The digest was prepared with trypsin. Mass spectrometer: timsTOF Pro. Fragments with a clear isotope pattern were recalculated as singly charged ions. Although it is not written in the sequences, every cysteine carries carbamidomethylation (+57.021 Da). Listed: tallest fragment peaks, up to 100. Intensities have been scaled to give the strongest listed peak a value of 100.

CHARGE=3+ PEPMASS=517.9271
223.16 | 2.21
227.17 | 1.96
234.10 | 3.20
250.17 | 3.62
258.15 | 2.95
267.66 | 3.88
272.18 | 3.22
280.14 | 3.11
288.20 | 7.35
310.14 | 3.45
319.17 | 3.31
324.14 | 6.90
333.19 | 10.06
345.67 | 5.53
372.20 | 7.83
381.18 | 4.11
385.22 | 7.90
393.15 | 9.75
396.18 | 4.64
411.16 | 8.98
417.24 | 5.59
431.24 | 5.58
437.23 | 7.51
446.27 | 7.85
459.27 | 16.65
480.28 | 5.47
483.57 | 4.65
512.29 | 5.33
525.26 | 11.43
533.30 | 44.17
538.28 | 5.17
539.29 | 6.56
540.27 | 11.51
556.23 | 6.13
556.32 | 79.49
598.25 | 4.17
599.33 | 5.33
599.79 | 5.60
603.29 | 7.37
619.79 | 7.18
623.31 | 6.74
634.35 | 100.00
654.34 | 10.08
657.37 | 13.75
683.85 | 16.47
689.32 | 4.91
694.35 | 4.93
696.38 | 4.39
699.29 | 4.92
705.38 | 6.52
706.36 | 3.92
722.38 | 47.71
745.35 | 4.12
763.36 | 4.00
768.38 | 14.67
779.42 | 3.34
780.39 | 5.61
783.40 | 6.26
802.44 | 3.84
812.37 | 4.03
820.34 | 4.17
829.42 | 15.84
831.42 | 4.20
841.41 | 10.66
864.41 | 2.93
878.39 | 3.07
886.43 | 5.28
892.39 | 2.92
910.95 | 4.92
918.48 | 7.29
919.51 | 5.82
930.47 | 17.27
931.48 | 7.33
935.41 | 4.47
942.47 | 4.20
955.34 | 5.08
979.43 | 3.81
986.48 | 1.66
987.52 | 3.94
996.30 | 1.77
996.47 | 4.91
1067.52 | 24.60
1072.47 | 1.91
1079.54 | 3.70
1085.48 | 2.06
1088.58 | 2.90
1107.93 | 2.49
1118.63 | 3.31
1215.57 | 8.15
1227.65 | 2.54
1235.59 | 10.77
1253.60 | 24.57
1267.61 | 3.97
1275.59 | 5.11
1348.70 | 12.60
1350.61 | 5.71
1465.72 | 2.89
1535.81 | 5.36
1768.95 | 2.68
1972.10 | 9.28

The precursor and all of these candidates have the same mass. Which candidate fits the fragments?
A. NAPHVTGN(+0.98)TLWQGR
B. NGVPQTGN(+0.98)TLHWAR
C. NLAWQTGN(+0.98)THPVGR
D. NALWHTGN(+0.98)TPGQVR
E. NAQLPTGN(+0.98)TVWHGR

NALWHTGN(+0.98)TPGQVR, labeled D.

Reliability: high
Peaks accounted for: [(385.22, "y3-NH3"), (411.16, "internal HTGN(+0.98)"), (437.23, "internal LWH"), (459.27, "y4"), (525.26, "y10-H2O++"), (538.28, "internal LWHT"), (539.29, "y5-NH3"), (556.32, "y5"), (657.37, "y6"), (683.85, "y12++"), (689.32, "b13++"), (763.36, "b7-NH3"), (780.39, "b7"), (812.37, "y8-NH3"), (829.42, "y8"), (878.39, "b8-NH3"), (930.47, "y9"), (979.43, "b9-NH3"), (996.47, "b9"), (1067.52, "y10"), (1235.59, "y11-H2O"), (1253.60, "y11"), (1348.70, "y12-H2O")]